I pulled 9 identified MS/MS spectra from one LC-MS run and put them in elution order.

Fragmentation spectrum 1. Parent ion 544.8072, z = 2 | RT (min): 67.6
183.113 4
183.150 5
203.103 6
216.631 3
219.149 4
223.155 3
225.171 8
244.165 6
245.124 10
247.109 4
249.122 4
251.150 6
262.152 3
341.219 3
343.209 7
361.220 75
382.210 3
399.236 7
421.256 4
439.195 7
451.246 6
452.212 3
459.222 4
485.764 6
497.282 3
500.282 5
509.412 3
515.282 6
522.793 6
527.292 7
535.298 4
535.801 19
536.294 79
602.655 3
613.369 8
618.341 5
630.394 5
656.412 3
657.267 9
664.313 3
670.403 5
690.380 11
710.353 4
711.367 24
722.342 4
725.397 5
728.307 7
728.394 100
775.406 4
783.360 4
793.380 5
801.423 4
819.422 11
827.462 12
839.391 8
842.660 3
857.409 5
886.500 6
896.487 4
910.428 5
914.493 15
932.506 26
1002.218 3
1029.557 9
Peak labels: {"262.15": "y2", "361.22": "y3", "690.38": "y6", "819.42": "y7", "932.51": "y8", "399.24": "b3", "500.28": "b4", "613.37": "b5", "728.39": "b6", "827.46": "b7", "914.49": "b8", "245.12": "y2-NH3", "343.21": "y3-H2O", "459.22": "y4-NH3", "382.21": "b3-NH3", "711.37": "b6-NH3", "896.49": "b8-H2O", "886.50": "a8", "535.80": "precursor-H2O(2+)", "536.29": "precursor-NH3(2+)"}
Possible sequences:
1. RLETIDVSR, secure
Modified residues: none
Calculated monoisotopic mass: 1087.5986 Da
Intensity explained: 66%
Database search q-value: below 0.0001
Protein's organism: Chlorobaculum tepidum
Likely interfering peptide: HLGLNTSAEYDREK (3+), giving b2 251.15, b4 421.26, b5 535.30, y5 710.35, y6 839.39, y7 910.43

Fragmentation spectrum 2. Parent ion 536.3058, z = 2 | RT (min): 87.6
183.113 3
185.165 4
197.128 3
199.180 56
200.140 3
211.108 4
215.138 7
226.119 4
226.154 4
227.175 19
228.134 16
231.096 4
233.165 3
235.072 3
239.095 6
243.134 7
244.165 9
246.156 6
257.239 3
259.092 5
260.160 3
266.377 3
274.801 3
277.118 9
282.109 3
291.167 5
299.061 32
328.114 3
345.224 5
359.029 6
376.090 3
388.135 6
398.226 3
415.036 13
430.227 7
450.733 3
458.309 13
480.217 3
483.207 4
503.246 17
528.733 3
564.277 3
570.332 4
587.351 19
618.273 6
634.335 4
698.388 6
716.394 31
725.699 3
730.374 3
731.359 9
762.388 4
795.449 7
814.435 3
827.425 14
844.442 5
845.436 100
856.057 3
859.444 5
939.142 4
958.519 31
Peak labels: {"246.16": "y2", "345.22": "y3", "458.31": "y4", "587.35": "y5", "716.39": "y6", "845.44": "y7", "958.52": "y8", "227.18": "b2", "698.39": "y6-H2O", "827.43": "y7-H2O", "199.18": "a2", "215.14": "int(LE-CO)", "231.10": "int(EE-CO)", "243.13": "int(LE)", "259.09": "int(EE)", "388.14": "int(EEE)"}
Possible sequences:
1. ILEEEIVAR, secure
Modified residues: none
Calculated monoisotopic mass: 1070.5972 Da
Intensity explained: 57%
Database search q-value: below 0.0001
Protein's organism: Chlorobaculum tepidum

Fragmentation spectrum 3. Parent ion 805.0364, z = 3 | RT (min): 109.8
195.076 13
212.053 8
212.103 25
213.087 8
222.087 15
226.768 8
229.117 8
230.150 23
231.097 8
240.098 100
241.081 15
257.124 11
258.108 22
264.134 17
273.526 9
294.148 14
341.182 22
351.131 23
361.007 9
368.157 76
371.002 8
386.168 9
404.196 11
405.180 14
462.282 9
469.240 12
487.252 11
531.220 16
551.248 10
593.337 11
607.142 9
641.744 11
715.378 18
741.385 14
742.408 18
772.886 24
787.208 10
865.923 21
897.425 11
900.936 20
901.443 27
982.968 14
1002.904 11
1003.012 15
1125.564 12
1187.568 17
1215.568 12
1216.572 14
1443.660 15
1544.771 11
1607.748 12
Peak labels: {"294.15": "y2", "551.25": "y4", "1607.75": "y13", "897.43": "y14(2+)", "258.11": "b2", "386.17": "b3", "230.15": "y2-CH4SO", "404.20": "y3-H2O", "405.18": "y3-NH3", "487.25": "y4-CH4SO", "240.10": "b2-H2O", "241.08": "b2-NH3", "368.16": "b3-H2O", "531.22": "b4-H2O"}
Possible sequences:
1. EQQYAWDEDERLSIVEQM(ox)K, probable
Modified residues: oxidation on M18
Calculated monoisotopic mass: 2412.0904 Da
Intensity explained: 40%
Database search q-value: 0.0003
Protein's organism: Chlorobaculum tepidum

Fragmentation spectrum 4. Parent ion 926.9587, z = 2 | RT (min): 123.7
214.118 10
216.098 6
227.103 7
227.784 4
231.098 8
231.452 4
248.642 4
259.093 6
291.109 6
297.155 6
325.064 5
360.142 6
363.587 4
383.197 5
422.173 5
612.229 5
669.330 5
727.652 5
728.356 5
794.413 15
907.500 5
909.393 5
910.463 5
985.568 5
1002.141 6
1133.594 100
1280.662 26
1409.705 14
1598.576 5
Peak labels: {"794.41": "y7", "907.50": "y8", "1133.59": "y10", "1280.66": "y11", "1409.71": "y12", "214.12": "b2", "297.16": "b3-H2O", "216.10": "int(NT)", "227.10": "int(PE)", "231.10": "int(TE)", "259.09": "int(EE)", "360.14": "int(TEE)"}
Possible sequences:
1. VNTEEFPEISAQYGIR, probable
Modified residues: none
Calculated monoisotopic mass: 1851.9003 Da
Intensity explained: 71%
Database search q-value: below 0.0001
Protein's organism: Chlorobaculum tepidum

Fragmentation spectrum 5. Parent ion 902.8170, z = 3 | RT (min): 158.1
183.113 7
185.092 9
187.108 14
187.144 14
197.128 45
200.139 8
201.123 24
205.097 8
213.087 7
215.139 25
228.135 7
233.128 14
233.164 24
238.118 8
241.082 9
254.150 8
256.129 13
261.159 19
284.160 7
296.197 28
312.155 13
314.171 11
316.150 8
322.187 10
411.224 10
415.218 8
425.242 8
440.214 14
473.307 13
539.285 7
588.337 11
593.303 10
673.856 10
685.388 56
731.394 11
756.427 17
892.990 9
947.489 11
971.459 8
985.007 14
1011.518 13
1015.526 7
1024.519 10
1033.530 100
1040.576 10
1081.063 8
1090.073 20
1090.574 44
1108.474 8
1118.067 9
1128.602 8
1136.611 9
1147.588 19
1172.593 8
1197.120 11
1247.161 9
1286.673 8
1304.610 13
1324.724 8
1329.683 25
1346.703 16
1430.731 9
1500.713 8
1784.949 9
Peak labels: {"1346.70": "y11", "673.86": "y11(2+)", "985.01": "y17(2+)", "1033.53": "y18(2+)", "1090.07": "y19(2+)", "1147.59": "y20(2+)", "1197.12": "y21(2+)", "215.14": "b2", "1329.68": "y11-NH3", "1430.73": "y12-NH3", "947.49": "y16-H2O(2+)", "1024.52": "y18-H2O(2+)", "1081.06": "y19-H2O(2+)", "197.13": "b2-H2O", "296.20": "b3-H2O", "1128.60": "b11-H2O", "187.14": "a2", "183.11": "int(TV-H2O)", "185.09": "int(SP)", "201.12": "int(TV)", "238.12": "int(PGT-H2O)", "256.13": "int(PGT)", "314.17": "int(VVD)", "415.22": "int(TVVD)", "425.24": "int(VDLP)", "1090.57": "y19(2+)+i"}
Possible sequences:
1. ITVVDLPGTYSLTPYSPEEIVTRR, probable
Modified residues: none
Calculated monoisotopic mass: 2705.4276 Da
Intensity explained: 53%
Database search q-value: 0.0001
Protein's organism: Chlorobaculum tepidum

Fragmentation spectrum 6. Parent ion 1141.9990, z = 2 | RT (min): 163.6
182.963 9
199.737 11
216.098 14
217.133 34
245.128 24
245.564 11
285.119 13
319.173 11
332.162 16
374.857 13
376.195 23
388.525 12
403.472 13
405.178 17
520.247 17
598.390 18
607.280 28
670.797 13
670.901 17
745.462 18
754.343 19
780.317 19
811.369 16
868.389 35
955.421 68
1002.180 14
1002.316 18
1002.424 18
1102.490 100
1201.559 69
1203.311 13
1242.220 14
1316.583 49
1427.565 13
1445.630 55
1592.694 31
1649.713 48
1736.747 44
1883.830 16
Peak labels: {"319.17": "y3", "376.20": "y4", "520.25": "y6", "607.28": "y7", "754.34": "y8", "811.37": "y9", "868.39": "y10", "955.42": "y11", "1102.49": "y12", "1201.56": "y13", "1316.58": "y14", "1445.63": "y15", "1592.69": "y16", "1649.71": "y17", "1736.75": "y18", "1883.83": "y19", "216.10": "b3", "285.12": "b4-H2O", "217.13": "int(PF-CO)", "245.13": "int(PF)", "332.16": "int(SPF)"}
Possible sequences:
1. TGGSPFSGFEDVFSGGFSGSGSGR, secure
Modified residues: none
Calculated monoisotopic mass: 2281.9876 Da
Intensity explained: 74%
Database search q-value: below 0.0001
Protein's organism: Chlorobaculum tepidum

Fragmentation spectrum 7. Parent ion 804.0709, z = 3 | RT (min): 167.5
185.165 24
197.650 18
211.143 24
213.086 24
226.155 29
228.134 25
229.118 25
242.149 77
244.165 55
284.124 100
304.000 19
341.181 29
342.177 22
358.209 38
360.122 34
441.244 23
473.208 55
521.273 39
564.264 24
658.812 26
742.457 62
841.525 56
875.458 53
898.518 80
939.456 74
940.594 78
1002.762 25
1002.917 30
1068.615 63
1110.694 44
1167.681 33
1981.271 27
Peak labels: {"244.17": "y2", "358.21": "y3", "521.27": "y4", "939.46": "y8", "242.15": "b2", "226.16": "y2-H2O", "341.18": "y3-NH3", "875.46": "y8-CH4SO", "284.12": "int(PAD)", "360.12": "int(PDM(ox))", "473.21": "int(PDM(ox)L)"}
Possible sequences:
1. IQFTPDM(ox)LPADLIGTM(ox)IYNPK, probable
Modified residues: oxidation on M7 and oxidation on M16
Calculated monoisotopic mass: 2409.1960 Da
Intensity explained: 44%
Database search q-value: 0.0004
Protein's organism: Chlorobaculum tepidum

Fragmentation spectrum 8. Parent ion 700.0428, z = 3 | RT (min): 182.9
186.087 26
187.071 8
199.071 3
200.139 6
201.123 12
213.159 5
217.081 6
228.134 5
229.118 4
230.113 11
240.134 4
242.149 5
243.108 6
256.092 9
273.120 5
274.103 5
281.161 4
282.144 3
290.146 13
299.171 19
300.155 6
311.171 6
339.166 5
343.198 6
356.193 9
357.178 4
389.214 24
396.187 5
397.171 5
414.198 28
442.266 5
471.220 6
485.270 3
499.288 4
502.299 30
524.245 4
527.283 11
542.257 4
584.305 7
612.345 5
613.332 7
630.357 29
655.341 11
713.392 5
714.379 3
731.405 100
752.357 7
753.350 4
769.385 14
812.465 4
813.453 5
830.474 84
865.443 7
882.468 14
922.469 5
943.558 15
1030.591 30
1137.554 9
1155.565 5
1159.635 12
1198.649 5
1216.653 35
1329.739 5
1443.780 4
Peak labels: {"290.15": "y2", "389.21": "y3", "502.30": "y4", "630.36": "y5", "731.41": "y6", "830.47": "y7", "943.56": "y8", "1030.59": "y9", "1159.64": "y10", "1216.65": "y11", "1329.74": "y12", "1443.78": "y13", "186.09": "b2", "299.17": "b3", "414.20": "b4", "527.28": "b5", "655.34": "b6", "769.39": "b7", "882.47": "b8", "1155.57": "b11", "273.12": "y2-NH3", "485.27": "y4-NH3", "612.35": "y5-H2O", "613.33": "y5-NH3", "713.39": "y6-H2O", "714.38": "y6-NH3", "812.47": "y7-H2O", "813.45": "y7-NH3", "1198.65": "y11-H2O", "281.16": "b3-H2O", "282.14": "b3-NH3", "396.19": "b4-H2O", "397.17": "b4-NH3", "752.36": "b7-NH3", "865.44": "b8-NH3", "922.47": "b9-NH3", "1137.55": "b11-H2O", "499.29": "a5", "187.07": "int(GE)", "199.07": "int(ES-H2O)", "200.14": "int(NL-CO)", "201.12": "int(SL)", "213.16": "int(LV)", "217.08": "int(ES)", "228.13": "int(NL)", "229.12": "int(LD)", "230.11": "int(TQ)", "242.15": "int(IQ)", "243.11": "int(QN)", "256.09": "int(GES-H2O)", "274.10": "int(GES)", "300.16": "int(ALD)", "343.20": "int(TQL)", "356.19": "int(IQN)", "357.18": "int(DIQ)", "442.27": "int(LVTQ)", "471.22": "int(DIQN)"}
Possible sequences:
1. NALDIQNLGESLVTQLVDR, secure
Modified residues: none
Calculated monoisotopic mass: 2097.1066 Da
Intensity explained: 96%
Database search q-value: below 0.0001
Protein's organism: Chlorobaculum tepidum

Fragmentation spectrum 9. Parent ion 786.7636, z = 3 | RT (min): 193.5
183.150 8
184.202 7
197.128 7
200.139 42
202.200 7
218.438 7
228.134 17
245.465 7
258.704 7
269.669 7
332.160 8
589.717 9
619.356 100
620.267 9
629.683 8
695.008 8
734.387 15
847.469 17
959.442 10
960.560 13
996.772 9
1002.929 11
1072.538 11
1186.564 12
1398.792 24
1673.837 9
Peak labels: {"619.36": "y5", "734.39": "y6", "847.47": "y7", "960.56": "y8", "1398.79": "y12", "228.13": "b2", "1186.56": "b10", "200.14": "a2", "332.16": "int(PAY)"}
Possible sequences:
1. NLIGFFHMPELVLIDPAYLR, probable
Modified residues: none
Calculated monoisotopic mass: 2357.2606 Da
Intensity explained: 64%
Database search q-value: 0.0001
Protein's organism: Chlorobaculum tepidum

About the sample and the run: The sample originates from Chlorobaculum tepidum TLS. Sample conditions: material: whole cell lysate; time: 40 hours post incubation. The protease here was trypsin. Fragmented by HCD.